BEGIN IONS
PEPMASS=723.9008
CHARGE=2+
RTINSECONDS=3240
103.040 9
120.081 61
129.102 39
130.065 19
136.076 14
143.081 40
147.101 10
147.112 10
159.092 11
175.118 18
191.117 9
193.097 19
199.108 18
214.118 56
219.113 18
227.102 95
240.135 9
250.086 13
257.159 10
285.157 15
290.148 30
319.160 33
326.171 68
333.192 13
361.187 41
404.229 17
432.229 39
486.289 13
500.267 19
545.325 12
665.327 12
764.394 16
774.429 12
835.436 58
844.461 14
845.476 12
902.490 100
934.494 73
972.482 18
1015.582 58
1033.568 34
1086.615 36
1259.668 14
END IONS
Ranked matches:
- AAAFALGAGTALLGDK: high
PTMs: none | Calculated mass: 1445.7878 Da | Bond coverage: 9 of 15 | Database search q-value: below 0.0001 | From protein: 3-demethoxyubiquinol 3-hydroxylase (coq7, A0A0H3C8N7) | Taxon: Caulobacter vibrioides | Observed mass: 1445.787 Da
Identified fragments: 902.490 (b11), 120.081 (imm. F), 1015.582 (y11), 214.118 (b3), 361.187 (b4), 143.081 (b2), 432.229 (b5), 129.102 (y1-H2O), 1086.615 (y12), 319.160 (y3), 290.148 (internal-AAF), 219.113 (internal-AF), 404.229 (a5), 333.192 (a4), 545.325 (y5), 774.429 (y8), 845.476 (y9), 147.112 (y1), 191.117 (internal-AF-CO)

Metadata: The biological source of the sample is Caulobacter vibrioides. Recorded for this sample: strain: NA1000 derivative; material: cells; extract: anti-FLAG co-immunoprecipitation after formaldehyde crosslinking. Digested with trypsin. The spectra come from Q Exactive Plus, and fragmentation was by HCD.